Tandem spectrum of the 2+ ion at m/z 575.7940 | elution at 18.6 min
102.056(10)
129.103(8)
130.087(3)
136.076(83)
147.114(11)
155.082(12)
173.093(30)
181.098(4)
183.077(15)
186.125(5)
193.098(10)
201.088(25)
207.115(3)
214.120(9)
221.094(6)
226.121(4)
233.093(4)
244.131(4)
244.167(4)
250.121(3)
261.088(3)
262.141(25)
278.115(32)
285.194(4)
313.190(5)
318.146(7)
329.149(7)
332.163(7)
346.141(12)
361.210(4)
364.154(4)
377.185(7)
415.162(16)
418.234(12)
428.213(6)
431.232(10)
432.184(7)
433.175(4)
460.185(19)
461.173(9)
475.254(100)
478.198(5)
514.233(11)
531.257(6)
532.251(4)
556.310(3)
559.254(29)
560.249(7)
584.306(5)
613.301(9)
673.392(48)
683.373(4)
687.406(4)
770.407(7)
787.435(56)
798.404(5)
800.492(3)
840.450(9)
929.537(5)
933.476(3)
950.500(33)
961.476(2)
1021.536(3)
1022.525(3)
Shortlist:
1) EAYNVVGGVDK, very high
Mods: none; Molecular formula: C50H79N13O18; Calculated mass: 1149.5666 Da; Error: +5.9 ppm; Share of listed intensity explained: 77%; Bonds covered: 9 of 10; Observed mass: 1149.573 Da; Residues whose order the peaks leave open: none
Marked peaks:
102.056(10) = a1
129.103(8) = y1-H2O
130.087(3) = y1-NH3
136.076(83) = imm. Y
147.114(11) = y1
155.082(12) = n/a
173.093(30) = a2
181.098(4) = n/a
183.077(15) = b2-H2O
186.125(5) = internal NV-CO
193.098(10) = n/a
201.088(25) = b2
207.115(3) = n/a
214.120(9) = internal NV
221.094(6) = n/a
226.121(4) = n/a
233.093(4) = n/a
244.131(4) = y2-H2O
244.167(4) = n/a
250.121(3) = internal YN-CO
261.088(3) = n/a
262.141(25) = y2
278.115(32) = internal YN
285.194(4) = n/a
313.190(5) = internal NVV
318.146(7) = n/a
329.149(7) = internal GGVD
332.163(7) = n/a
346.141(12) = b3-H2O
361.210(4) = y3
364.154(4) = b3
377.185(7) = internal YNV
415.162(16) = n/a
418.234(12) = y4
428.213(6) = n/a
431.232(10) = n/a
432.184(7) = n/a
433.175(4) = n/a
460.185(19) = b4-H2O
461.173(9) = b4-NH3
475.254(100) = y5
478.198(5) = b4
514.233(11) = n/a
531.257(6) = n/a
532.251(4) = n/a
556.310(3) = y6-H2O
559.254(29) = b5-H2O
560.249(7) = n/a
584.306(5) = n/a
613.301(9) = n/a
673.392(48) = y7
683.373(4) = n/a
687.406(4) = n/a
770.407(7) = y8-NH3
787.435(56) = y8
798.404(5) = n/a
800.492(3) = n/a
840.450(9) = n/a
929.537(5) = n/a
933.476(3) = y9-NH3
950.500(33) = y9
961.476(2) = n/a
1021.536(3) = y10
1022.525(3) = n/a

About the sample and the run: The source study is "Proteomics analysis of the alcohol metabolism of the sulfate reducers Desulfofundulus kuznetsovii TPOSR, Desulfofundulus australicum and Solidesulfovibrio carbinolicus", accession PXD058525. Proteolysis was carried out with trypsin. MS2 spectra: HCD, acquired on Orbitrap Exploris 480.